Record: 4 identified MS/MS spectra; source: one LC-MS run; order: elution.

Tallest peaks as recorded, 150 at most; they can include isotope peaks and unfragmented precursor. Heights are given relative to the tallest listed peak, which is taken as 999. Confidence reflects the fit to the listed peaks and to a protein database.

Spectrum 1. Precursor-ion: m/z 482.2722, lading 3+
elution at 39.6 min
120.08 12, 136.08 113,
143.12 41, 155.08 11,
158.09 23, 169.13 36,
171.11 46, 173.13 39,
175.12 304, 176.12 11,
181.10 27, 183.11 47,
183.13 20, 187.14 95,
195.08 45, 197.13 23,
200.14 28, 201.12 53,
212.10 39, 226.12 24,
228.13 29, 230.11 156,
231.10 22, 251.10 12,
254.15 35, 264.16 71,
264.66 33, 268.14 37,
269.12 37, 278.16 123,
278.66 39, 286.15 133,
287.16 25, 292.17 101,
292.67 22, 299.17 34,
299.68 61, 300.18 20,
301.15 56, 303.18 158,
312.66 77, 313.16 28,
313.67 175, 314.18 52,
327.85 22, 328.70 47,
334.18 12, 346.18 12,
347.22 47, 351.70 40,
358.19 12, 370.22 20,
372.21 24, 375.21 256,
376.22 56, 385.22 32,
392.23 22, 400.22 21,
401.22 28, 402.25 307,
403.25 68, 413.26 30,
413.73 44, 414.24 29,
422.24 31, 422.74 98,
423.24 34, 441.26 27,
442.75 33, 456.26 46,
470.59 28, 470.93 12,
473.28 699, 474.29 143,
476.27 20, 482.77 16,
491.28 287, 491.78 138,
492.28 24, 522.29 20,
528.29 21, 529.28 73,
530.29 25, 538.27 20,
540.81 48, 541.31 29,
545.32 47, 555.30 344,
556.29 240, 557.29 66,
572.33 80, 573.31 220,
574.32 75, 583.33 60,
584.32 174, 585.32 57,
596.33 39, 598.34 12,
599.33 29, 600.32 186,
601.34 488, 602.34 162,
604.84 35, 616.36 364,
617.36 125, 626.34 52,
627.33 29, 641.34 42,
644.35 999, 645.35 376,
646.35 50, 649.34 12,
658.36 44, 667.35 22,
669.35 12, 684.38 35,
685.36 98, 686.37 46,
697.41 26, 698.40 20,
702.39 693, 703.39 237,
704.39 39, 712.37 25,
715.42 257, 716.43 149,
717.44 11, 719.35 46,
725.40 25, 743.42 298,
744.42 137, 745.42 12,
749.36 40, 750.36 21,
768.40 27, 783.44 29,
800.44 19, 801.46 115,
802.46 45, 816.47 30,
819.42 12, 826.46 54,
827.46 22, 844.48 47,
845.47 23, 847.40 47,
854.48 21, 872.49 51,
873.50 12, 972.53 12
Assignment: RAFPTAVTQAVQR (high, 99%)
Marked peaks: 175.12 is y1 +R | 303.18 is y2 +Q | 402.25 is y3 +V | 473.28 is y4 +A | 601.34 is y5 +Q | 702.39 is y6 +T | 351.70 is y6(2+) | 801.46 is y7 +V | 872.49 is y8 +A | 375.21 is b3 +RAF | 573.31 is b5 +PT | 644.35 is b6 +A | 743.42 is b7 +V | 372.21 is b7(2+) | 422.74 is b8(2+) +T | 972.53 is b9 +Q | 522.29 is b10(2+) +A | 158.09 is y1-NH3 | 286.15 is y2-NH3 | 385.22 is y3-NH3 | 456.26 is y4-NH3 | 584.32 is y5-NH3 | 684.38 is y6-H2O | 685.36 is y6-NH3 | 783.44 is y7-H2O | 392.23 is y7-H2O(2+) | 854.48 is y8-H2O | 600.32 is y11-H2O(2+) | 358.19 is b3-NH3 | 555.30 is b5-H2O | 556.29 is b5-NH3 | 278.16 is b5-H2O(2+) | 626.34 is b6-H2O | 313.67 is b6-H2O(2+) | 826.46 is b8-H2O | 413.73 is b8-H2O(2+) | 347.22 is a3 | 545.32 is a5 | 616.36 is a6 | 715.42 is a7 | 476.27 is precursor-H2O(3+) | 143.12 is AV-CO internal | 171.11 is AV internal | 173.13 is VT-CO internal | 183.11 is VT-H2O internal | 200.14 is VQ-CO internal | 201.12 is VT internal | 212.10 is TQ-H2O internal | 228.13 is VQ internal | 230.11 is TQ internal | 299.17 is QAV internal | 301.15 is TQA internal | 346.18 is FPT internal | 400.22 is AVTQ internal | 120.08 is imm(F) | 176.12 is y1 iso1 | 278.66 is b5-H2O(2+) iso1 | 287.16 is y2-NH3 iso1 | 314.18 is b6-H2O(2+) iso1 | 376.22 is b3 iso1 | 403.25 is y3 iso1 | 414.24 is b8-H2O(2+) iso1 | 423.24 is b8(2+) iso1 | 474.29 is y4 iso1 | 557.29 is b5-NH3 iso1 | 574.32 is b5 iso1 | 585.32 is y5-NH3 iso1 | 602.34 is y5 iso1 | 617.36 is a6 iso1 | 627.33 is b6-H2O iso1 | 645.35 is b6 iso1 | 646.35 is b6 iso2 | 686.37 is y6-NH3 iso1 | 703.39 is y6 iso1 | 704.39 is y6 iso2 | 716.43 is a7 iso1 | 717.44 is a7 iso2 | 744.42 is b7 iso1 | 745.42 is b7 iso2 | 802.46 is y7 iso1 | 827.46 is b8-H2O iso1 | 873.50 is y8 iso1

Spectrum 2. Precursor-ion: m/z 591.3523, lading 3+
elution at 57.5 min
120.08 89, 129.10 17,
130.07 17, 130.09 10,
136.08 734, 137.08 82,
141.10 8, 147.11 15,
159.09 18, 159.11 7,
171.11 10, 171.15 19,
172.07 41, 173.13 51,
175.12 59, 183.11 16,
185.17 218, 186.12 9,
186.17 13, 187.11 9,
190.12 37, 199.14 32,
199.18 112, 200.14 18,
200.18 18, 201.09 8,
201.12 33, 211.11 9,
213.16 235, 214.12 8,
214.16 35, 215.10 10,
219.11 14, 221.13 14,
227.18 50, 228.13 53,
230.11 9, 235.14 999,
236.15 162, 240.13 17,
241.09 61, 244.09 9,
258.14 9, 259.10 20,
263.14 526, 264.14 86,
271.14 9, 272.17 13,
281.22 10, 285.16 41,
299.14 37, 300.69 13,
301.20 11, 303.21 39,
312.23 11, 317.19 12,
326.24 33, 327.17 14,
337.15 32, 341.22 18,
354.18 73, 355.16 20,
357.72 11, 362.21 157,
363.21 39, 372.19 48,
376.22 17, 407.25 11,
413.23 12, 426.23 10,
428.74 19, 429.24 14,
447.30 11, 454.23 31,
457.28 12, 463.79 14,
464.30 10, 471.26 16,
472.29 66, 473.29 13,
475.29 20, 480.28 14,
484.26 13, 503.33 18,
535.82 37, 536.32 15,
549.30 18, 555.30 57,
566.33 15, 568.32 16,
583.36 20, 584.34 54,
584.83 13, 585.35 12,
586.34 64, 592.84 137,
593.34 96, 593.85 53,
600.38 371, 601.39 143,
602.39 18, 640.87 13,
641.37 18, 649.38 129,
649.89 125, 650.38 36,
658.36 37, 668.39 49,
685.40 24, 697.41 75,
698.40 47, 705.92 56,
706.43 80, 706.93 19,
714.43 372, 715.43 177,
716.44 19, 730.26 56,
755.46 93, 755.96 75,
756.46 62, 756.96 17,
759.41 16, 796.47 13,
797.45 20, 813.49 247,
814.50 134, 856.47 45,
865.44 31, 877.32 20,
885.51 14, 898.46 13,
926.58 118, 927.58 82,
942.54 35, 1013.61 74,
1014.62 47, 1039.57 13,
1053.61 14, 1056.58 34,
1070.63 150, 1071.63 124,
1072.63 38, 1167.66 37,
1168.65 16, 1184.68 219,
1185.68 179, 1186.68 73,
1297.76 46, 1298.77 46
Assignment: YVVLINGSLVNPSLRK (high, 99%)
Marked peaks: 147.11 is y1 +K | 303.21 is y2 +R | 503.33 is y4 +SL | 600.38 is y5 +P | 300.69 is y5(2+) | 714.43 is y6 +N | 357.72 is y6(2+) | 813.49 is y7 +V | 407.25 is y7(2+) | 926.58 is y8 +L | 463.79 is y8(2+) | 1013.61 is y9 +S | 1070.63 is y10 +G | 535.82 is y10(2+) | 1184.68 is y11 +N | 1297.76 is y12 +I | 649.38 is y12(2+) | 705.92 is y13(2+) +L | 755.46 is y14(2+) +V | 263.14 is b2 +YV | 362.21 is b3 +V | 475.29 is b4 +L | 129.10 is y1-H2O | 130.09 is y1-NH3 | 200.14 is y3-NH3(2+) | 583.36 is y5-NH3 | 796.47 is y7-NH3 | 1053.61 is y10-NH3 | 640.87 is y12-NH3(2+) | 457.28 is b4-H2O | 942.54 is b9-NH3 | 235.14 is a2 | 447.30 is a4 | 171.15 is VV-CO internal | 172.07 is NG internal | 173.13 is SL-CO internal | 183.11 is SL-H2O internal | 185.17 is VL-CO internal | 186.12 is VN-CO internal | 199.14 is VV internal | 199.18 is LI-CO internal | 201.12 is SL internal | 213.16 is VL internal | 214.12 is VN internal | 227.18 is LI internal | 228.13 is IN internal | 240.13 is GSL-H2O internal | 241.09 is NGS-H2O internal | 258.14 is GSL internal | 259.10 is NGS internal | 285.16 is ING internal | 299.14 is NPS internal | 312.23 is VVL internal | 326.24 is VLI internal | 341.22 is LIN internal | 372.19 is INGS internal | 136.08 is imm(Y) | 137.08 is imm(Y) iso1 | 186.17 is VL-CO internal iso1 | 200.18 is LI-CO internal iso1 | 214.16 is VL internal iso1 | 236.15 is a2 iso1 | 264.14 is b2 iso1 | 363.21 is b3 iso1 | 464.30 is y8(2+) iso1 | 536.32 is y10(2+) iso1 | 601.39 is y5 iso1 | 602.39 is y5 iso2 | 641.37 is y12-NH3(2+) iso1 | 649.89 is y12(2+) iso1 | 650.38 is y12(2+) iso2 | 706.43 is y13(2+) iso1 | 706.93 is y13(2+) iso2 | 715.43 is y6 iso1 | 716.44 is y6 iso2 | 755.96 is y14(2+) iso1 | 756.46 is y14(2+) iso2 | 756.96 is y14(2+) iso3 | 814.50 is y7 iso1 | 927.58 is y8 iso1 | 1014.62 is y9 iso1 | 1071.63 is y10 iso1 | 1072.63 is y10 iso2 | 1185.68 is y11 iso1 | 1186.68 is y11 iso2 | 1298.77 is y12 iso1

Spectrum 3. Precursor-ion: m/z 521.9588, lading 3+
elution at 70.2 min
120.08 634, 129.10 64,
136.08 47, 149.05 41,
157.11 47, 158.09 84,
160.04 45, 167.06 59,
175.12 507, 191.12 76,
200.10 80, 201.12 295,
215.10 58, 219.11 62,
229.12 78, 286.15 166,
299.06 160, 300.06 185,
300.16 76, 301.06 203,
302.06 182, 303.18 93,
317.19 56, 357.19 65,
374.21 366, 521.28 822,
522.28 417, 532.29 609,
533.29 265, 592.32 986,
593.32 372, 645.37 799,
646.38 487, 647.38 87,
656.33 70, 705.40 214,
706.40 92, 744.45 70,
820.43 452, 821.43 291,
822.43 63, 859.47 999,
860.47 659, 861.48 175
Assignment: RVFELVDIAFAQR (high, 99%)
Marked peaks: 175.12 is y1 +R | 303.18 is y2 +Q | 374.21 is y3 +A | 592.32 is y5 +AF | 705.40 is y6 +I | 820.43 is y7 +D | 532.29 is b4 | 645.37 is b5 +L | 744.45 is b6 +V | 859.47 is b7 +D | 157.11 is y1-H2O | 158.09 is y1-NH3 | 286.15 is y2-NH3 | 357.19 is y3-NH3 | 120.08 is b2-NH3(2+) | 191.12 is AF-CO internal | 200.10 is AQ internal | 201.12 is DI-CO internal | 215.10 is VD internal | 219.11 is AF internal | 229.12 is DI internal | 300.16 is DIA internal | 533.29 is b4 iso1 | 593.32 is y5 iso1 | 646.38 is b5 iso1 | 647.38 is b5 iso2 | 706.40 is y6 iso1 | 821.43 is y7 iso1 | 822.43 is y7 iso2 | 860.47 is b7 iso1 | 861.48 is b7 iso2

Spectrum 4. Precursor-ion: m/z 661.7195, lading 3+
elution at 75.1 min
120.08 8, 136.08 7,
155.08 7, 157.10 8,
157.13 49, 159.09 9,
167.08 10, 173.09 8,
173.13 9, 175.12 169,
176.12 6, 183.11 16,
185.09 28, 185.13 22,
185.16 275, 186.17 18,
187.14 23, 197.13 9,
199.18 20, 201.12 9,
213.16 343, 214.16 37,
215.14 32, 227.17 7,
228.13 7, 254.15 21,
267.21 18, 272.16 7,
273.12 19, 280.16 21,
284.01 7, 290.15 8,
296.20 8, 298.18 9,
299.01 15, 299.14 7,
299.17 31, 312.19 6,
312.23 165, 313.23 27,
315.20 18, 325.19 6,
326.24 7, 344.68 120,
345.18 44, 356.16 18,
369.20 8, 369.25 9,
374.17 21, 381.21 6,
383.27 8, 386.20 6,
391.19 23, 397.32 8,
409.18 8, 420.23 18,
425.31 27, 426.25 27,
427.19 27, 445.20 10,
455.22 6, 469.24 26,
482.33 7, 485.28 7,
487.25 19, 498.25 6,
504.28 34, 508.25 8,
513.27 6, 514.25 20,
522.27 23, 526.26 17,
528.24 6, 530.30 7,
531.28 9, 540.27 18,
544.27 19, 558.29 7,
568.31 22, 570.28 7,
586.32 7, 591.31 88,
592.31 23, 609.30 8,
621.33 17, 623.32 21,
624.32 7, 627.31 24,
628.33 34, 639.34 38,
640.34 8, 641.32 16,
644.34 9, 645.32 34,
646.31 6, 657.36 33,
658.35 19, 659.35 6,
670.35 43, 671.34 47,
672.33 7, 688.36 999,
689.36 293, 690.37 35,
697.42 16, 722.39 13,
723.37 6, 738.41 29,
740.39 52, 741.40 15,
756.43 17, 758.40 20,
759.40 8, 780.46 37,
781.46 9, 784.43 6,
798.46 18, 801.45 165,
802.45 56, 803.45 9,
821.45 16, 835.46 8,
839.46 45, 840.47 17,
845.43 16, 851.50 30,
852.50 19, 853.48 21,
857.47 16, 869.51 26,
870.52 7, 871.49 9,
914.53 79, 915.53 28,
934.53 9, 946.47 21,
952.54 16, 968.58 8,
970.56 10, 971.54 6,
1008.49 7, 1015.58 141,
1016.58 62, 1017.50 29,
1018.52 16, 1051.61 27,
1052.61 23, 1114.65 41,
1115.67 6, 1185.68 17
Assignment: IVVIGSGATAVTLIPSLTDR (high, 99%)
Marked peaks: 175.12 is y1 +R | 290.15 is y2 +D | 391.19 is y3 +T | 504.28 is y4 +L | 591.31 is y5 +S | 688.36 is y6 +P | 344.68 is y6(2+) | 801.45 is y7 +I | 914.53 is y8 +L | 1015.58 is y9 +T | 1114.65 is y10 +V | 1185.68 is y11 +A | 213.16 is b2 +IV | 312.23 is b3 +V | 425.31 is b4 +I | 482.33 is b5 +G | 697.42 is b8 +SGA | 798.46 is b9 +T | 869.51 is b10 +A | 968.58 is b11 +V | 273.12 is y2-NH3 | 374.17 is y3-NH3 | 487.25 is y4-NH3 | 670.35 is y6-H2O | 671.34 is y6-NH3 | 780.46 is b9-H2O | 851.50 is b10-H2O | 1051.61 is b12-H2O | 185.16 is a2 | 397.32 is a4 | 155.08 is AT-H2O internal | 157.10 is PS-CO internal | 167.08 is PS-H2O internal | 173.09 is AT internal | 173.13 is VT-CO internal | 183.11 is VT-H2O internal | 185.09 is PS internal | 187.14 is TL-CO internal | 197.13 is TL-H2O internal | 199.18 is LI-CO internal | 201.12 is VT internal | 215.14 is TL internal | 227.17 is LI internal | 254.15 is TAV-H2O internal | 272.16 is TAV internal | 280.16 is IPS-H2O internal | 298.18 is IPS internal | 369.25 is VVIG internal | 514.25 is PSLTD internal | 176.12 is y1 iso1 | 186.17 is a2 iso1 | 214.16 is b2 iso1 | 313.23 is b3 iso1 | 345.18 is y6(2+) iso1 | 592.31 is y5 iso1 | 672.33 is y6-NH3 iso1 | 689.36 is y6 iso1 | 690.37 is y6 iso2 | 781.46 is b9-H2O iso1 | 802.45 is y7 iso1 | 803.45 is y7 iso2 | 852.50 is b10-H2O iso1 | 870.52 is b10 iso1 | 915.53 is y8 iso1 | 1016.58 is y9 iso1 | 1052.61 is b12-H2O iso1 | 1115.67 is y10 iso1

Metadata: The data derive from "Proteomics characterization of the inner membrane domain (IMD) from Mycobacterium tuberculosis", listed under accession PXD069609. This sample is of Mycobacterium tuberculosis TBR27 origin. Experimental condition: material: inner membrane domain fraction; medium: Middlebrook 7H9 with OADC. The protein sample was treated with trypsin for digestion. MS instrument: Q Exactive.